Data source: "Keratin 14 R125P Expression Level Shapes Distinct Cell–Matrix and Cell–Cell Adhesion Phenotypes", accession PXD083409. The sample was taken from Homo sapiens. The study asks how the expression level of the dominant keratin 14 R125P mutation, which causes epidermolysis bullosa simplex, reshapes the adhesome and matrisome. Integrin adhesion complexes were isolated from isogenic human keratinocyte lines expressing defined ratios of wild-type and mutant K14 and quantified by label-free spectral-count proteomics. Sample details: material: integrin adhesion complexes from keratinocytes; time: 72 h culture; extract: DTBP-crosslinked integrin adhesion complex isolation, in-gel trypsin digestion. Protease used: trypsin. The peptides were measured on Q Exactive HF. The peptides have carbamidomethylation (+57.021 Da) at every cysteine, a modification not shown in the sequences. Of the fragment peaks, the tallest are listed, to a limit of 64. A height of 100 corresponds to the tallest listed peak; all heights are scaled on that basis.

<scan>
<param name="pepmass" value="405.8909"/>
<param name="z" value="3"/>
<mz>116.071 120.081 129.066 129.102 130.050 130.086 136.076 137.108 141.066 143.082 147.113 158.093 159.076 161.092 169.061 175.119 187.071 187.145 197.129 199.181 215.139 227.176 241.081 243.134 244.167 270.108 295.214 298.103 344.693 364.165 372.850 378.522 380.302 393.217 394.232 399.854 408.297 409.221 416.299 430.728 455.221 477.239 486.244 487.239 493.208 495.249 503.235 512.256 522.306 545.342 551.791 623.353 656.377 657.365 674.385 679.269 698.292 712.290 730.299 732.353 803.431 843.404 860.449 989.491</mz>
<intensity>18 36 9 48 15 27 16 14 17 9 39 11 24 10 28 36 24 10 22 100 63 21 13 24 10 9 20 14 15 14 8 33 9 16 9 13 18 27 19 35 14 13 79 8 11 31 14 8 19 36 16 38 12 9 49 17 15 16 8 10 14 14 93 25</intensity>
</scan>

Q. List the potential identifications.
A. LLEGEEERLK
How sure: 99%

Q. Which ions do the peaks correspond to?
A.
- 147.113: y1
- 416.299: y3
- 545.342: y4
- 674.385: y5
- 803.431: y6
- 860.449: y7
- 430.728: y7++
- 989.491: y8
- 495.249: y8++
- 551.791: y9++
- 227.176: b2
- 129.102: y1-H2O
- 130.086: y1-NH3
- 656.377: y5-H2O
- 486.244: y8-H2O++
- 199.181: a2
- 159.076: int. EG-CO
- 169.061: int. EG-H2O
- 187.071: int. EG
- 215.139: int. LE-CO
- 243.134: int. LE